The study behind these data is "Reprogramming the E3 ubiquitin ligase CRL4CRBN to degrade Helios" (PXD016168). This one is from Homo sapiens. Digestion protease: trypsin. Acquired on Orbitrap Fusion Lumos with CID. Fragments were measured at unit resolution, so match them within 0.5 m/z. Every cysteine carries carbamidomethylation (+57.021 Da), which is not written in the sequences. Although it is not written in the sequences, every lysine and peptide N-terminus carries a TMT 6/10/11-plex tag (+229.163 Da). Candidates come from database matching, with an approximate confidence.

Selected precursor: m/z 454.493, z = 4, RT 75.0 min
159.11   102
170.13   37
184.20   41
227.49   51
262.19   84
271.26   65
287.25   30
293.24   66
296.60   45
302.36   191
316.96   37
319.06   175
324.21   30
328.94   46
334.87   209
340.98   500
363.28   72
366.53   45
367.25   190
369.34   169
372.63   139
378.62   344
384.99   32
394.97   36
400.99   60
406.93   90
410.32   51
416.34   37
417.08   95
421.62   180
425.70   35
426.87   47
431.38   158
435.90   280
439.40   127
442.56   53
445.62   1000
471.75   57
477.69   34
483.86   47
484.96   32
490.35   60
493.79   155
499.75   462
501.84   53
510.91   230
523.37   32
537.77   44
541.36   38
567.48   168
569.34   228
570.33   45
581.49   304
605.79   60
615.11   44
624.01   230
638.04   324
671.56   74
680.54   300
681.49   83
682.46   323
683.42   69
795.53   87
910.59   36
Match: HSSLGGHDLIIHWGG
Posterior probability: 99%
Theoretical neutral mass: 1813.9427 Da | Explained intensity: 49% | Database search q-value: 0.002 | From protein: T-cell surface glycoprotein CD1e, membrane-associated (CD1E, P15812) | Residues: 289-303 | Organism: Homo sapiens | Specificity: one end was not made by the enzyme | Order not fixed by the main ion series: G5-H7, W13-G15
Marked peaks: 340.98 b8 3+; 499.75 b12 3+; 378.62 b9 3+; 638.04 y12 2+; 682.46 y6; 581.49 y11 2+; 680.54 b11 2+; 510.91 b8 2+; 624.01 b10 2+; 569.34 y5; 367.25 b1; 319.06 y3; 567.48 b9 2+; 159.11 immonium W; 795.53 y7; 683.42 y6 isotope; 570.33 y5 isotope; 541.36 b3; 910.59 y8; 523.37 b3-H2O